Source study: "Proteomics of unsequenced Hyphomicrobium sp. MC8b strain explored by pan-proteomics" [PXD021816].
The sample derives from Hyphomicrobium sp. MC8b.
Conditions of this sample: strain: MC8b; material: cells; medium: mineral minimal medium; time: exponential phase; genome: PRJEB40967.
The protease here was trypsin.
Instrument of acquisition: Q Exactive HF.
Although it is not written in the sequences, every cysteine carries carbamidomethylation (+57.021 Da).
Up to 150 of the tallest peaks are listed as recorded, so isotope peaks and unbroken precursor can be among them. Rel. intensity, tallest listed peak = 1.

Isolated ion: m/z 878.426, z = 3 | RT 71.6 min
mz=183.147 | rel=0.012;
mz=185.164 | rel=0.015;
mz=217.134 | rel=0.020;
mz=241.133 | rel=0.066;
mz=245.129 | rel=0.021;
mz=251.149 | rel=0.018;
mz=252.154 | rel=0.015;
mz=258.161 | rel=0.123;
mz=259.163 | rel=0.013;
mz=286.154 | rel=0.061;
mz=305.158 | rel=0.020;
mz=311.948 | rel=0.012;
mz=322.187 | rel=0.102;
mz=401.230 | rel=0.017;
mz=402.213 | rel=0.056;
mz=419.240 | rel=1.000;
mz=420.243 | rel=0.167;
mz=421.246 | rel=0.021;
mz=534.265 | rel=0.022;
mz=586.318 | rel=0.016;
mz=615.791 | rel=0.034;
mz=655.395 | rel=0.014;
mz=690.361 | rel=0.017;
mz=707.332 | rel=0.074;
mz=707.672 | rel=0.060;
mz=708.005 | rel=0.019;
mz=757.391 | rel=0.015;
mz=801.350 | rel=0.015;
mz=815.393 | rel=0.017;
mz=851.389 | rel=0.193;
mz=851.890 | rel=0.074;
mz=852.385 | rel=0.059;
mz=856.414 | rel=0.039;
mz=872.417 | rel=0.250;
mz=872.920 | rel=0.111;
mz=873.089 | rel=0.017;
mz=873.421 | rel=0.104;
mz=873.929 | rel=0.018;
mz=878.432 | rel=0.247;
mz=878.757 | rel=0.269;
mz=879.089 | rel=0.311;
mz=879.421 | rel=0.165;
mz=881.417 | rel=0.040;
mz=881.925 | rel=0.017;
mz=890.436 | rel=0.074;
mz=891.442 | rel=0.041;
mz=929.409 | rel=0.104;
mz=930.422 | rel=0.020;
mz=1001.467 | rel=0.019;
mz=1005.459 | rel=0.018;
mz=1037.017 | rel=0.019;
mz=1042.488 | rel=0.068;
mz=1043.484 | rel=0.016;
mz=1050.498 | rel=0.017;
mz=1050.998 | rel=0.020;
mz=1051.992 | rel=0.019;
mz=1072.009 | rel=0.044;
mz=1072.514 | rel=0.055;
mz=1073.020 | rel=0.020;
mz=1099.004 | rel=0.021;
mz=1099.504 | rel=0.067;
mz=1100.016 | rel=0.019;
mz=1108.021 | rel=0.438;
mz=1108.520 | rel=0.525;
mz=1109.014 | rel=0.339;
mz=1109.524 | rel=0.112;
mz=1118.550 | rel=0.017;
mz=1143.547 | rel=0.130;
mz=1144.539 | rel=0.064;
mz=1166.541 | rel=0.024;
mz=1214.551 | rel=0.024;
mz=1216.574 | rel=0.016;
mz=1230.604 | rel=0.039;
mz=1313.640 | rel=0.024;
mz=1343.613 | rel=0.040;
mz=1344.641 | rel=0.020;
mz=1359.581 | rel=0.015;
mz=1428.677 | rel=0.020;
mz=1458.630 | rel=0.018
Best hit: WVIDSRDEATGERLDNLEDPFR 99%
PTMs: none
Calculated mass: 2632.2518 Da
Bonds covered: 11 of 21
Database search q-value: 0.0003
Measured neutral mass: 2632.256 Da
Order not shown by the fragments: W1-V2, I3-R6, A9-G11, E12-R13, N16-E18, F21-R22
Matched peaks: 217.134 is int PF-28; 245.129 is int PF; 258.161 is a(2); 259.163 is a(2)+i; 286.154 is b(2); 305.158 is y(2)-17; 322.187 is y(2); 401.230 is y(3)-18; 402.213 is y(3)-17; 419.240 is y(3); 420.243 is y(3)+i; 421.246 is y(3)+2i; 534.265 is y(4); 615.791 is b(11)^2; 757.391 is b(6); 872.417 is b(7); 873.421 is b(7)+i; 881.417 is y(15)^2; 881.925 is y(15)^2+i; 890.436 is y(7); 891.442 is y(7)+i; 1001.467 is b(8); 1005.459 is y(8); 1050.498 is b(18)^2; 1050.998 is b(18)^2+i; 1099.004 is b(19)-18^2; 1099.504 is b(19)-17^2; 1108.021 is b(19)^2; 1108.520 is b(19)^2+i; 1109.014 is b(19)^2+2i; 1109.524 is b(19)^2+3i; 1118.550 is y(9)